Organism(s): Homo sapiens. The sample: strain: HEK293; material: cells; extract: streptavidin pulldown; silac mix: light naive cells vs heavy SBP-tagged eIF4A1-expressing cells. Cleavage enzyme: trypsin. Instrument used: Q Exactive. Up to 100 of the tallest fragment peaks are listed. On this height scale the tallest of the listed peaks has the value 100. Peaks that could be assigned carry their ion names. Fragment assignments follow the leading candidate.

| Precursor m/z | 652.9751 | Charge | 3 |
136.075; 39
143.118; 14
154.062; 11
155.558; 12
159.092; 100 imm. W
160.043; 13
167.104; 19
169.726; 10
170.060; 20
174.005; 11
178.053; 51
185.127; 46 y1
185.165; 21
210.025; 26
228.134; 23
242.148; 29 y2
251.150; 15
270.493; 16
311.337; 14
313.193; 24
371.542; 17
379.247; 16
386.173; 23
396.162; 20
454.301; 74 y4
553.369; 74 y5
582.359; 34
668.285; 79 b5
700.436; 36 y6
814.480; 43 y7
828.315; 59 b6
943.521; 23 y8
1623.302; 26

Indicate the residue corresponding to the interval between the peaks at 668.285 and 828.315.
The separation is 160.030, consistent with cysteine (C) with carbamidomethylation at residue mass 160.031.

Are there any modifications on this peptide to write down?
Yes. The peptide carries the following: a heavy SILAC label on R1, carbamidomethylation on C6 and a heavy SILAC label on R15.

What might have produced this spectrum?
1) R[Label:13C(6)15N(4)]EQEDC[Carbamidomethyl]WENFVVLGR[Label:13C(6)15N(4)] (99%)

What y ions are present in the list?
y1, y2, y4, y5, y6, y7 and y8.